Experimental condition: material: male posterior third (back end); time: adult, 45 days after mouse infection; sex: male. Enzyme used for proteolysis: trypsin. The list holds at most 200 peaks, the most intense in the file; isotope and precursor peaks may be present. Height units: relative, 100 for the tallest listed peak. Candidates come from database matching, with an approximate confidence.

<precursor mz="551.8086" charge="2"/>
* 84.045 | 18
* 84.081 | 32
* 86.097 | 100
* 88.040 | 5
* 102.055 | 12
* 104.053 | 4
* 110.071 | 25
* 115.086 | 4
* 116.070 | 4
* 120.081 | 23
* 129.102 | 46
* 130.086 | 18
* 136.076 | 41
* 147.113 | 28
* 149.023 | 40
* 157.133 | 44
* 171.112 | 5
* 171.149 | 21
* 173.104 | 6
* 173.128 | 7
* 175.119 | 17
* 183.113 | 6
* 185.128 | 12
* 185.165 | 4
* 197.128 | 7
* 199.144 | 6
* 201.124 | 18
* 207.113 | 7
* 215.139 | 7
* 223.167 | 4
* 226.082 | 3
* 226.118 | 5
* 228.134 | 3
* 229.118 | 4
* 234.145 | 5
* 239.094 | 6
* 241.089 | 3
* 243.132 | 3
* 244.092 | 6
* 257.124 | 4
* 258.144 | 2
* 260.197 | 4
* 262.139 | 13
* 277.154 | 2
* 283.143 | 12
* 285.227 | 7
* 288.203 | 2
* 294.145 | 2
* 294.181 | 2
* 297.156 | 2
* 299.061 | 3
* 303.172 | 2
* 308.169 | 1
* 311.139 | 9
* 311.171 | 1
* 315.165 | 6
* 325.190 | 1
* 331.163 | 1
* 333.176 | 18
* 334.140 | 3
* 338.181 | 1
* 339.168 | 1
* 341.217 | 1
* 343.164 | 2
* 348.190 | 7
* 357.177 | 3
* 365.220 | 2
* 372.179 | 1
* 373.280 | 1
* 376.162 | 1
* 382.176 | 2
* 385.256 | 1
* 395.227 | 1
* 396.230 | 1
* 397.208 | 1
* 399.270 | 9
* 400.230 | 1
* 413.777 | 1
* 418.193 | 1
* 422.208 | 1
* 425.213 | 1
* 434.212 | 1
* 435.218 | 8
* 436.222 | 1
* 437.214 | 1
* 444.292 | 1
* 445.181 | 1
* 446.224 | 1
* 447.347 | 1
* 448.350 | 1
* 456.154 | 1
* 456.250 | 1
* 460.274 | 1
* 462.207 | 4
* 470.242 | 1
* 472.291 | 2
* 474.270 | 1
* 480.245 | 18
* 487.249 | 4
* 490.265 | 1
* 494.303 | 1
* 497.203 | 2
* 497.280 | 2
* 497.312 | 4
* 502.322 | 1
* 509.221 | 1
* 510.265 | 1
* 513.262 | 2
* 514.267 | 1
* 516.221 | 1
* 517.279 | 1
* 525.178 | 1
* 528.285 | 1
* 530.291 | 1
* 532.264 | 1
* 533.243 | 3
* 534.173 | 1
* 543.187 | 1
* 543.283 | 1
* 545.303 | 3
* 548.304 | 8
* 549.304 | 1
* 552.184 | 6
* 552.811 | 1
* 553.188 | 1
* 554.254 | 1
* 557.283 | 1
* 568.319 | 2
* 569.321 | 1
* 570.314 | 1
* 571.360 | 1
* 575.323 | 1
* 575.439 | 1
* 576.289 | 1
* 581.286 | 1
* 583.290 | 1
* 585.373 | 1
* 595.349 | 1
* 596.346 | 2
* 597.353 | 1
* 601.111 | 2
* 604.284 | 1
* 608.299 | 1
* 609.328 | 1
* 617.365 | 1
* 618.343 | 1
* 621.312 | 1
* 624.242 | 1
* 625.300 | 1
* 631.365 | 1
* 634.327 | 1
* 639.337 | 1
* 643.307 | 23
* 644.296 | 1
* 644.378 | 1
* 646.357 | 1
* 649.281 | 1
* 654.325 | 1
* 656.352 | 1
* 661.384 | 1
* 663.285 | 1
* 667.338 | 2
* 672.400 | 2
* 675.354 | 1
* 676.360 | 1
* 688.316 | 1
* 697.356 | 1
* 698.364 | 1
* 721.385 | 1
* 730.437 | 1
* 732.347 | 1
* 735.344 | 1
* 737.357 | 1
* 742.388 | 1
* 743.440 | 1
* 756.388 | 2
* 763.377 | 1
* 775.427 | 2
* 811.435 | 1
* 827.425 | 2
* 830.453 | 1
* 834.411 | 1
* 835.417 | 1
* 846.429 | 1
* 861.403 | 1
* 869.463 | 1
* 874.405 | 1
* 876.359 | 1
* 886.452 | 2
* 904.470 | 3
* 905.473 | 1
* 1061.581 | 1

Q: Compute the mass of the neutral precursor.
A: The calculation (m/z − 1.00728) × 2 returns 1101.603 Da.

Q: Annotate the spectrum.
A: y1 = 147.113, y2 = 234.145, y3 = 348.190, y4 = 435.218, y5 = 548.304, y6 = 661.384, y7 = 775.427, y8 = 904.470, b2 = 199.144, b8 = 869.463, y1-H2O = 129.102, y1-NH3 = 130.086, y3-NH3 = 331.163, y4-NH3 = 418.193, y5-H2O = 530.291, y8-H2O = 886.452, a2 = 171.149, int. LSN-H2O = 297.156, int. LSN = 315.165, int. ENI-H2O = 339.168, int. NIL = 341.217, int. VEN = 343.164, int. ENI = 357.177, immonium E-H2O = 84.045, immonium K-NH3 = 84.081, immonium L/I = 86.097, immonium E = 102.055, y4 M+1 = 436.222, y5 M+1 = 549.304, y8 M+1 = 905.473

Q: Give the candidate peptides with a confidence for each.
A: VVENILSNSK, 99%

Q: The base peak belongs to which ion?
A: The peak at m/z 86.097 is assigned to immonium L/I, which represents the immonium ion of leucine or isoleucine.

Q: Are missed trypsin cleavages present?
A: No missed cleavages.

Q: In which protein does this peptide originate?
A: BRO1 domain-containing protein (G4V6A5), residues 378 to 387.